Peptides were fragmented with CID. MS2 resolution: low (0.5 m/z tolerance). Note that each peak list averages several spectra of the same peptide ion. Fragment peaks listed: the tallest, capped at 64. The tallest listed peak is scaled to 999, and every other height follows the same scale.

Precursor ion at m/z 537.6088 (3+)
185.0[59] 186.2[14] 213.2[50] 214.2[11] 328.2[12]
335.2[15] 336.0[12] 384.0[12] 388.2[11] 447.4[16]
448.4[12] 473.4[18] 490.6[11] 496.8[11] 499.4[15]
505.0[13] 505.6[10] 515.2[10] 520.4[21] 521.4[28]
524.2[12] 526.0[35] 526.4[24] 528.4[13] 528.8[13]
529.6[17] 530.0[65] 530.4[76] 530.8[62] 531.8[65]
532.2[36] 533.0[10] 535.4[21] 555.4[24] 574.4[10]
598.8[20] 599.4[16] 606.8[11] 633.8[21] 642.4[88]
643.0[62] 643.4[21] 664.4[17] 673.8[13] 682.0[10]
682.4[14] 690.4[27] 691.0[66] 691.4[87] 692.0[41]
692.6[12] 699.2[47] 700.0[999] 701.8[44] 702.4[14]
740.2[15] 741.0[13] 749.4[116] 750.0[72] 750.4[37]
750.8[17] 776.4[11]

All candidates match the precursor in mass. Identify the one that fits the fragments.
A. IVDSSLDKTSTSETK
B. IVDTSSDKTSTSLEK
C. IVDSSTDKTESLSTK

C
Number of matched b and y ions: 10 for A, 8 for B and 14 for C.

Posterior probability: 0.99
Annotated peaks: y5 = 535.4, y10 2+ = 555.4, y11 2+ = 598.8, y12 2+ = 642.4, y13 2+ = 700.0, y14 2+ = 749.4, b2 = 213.2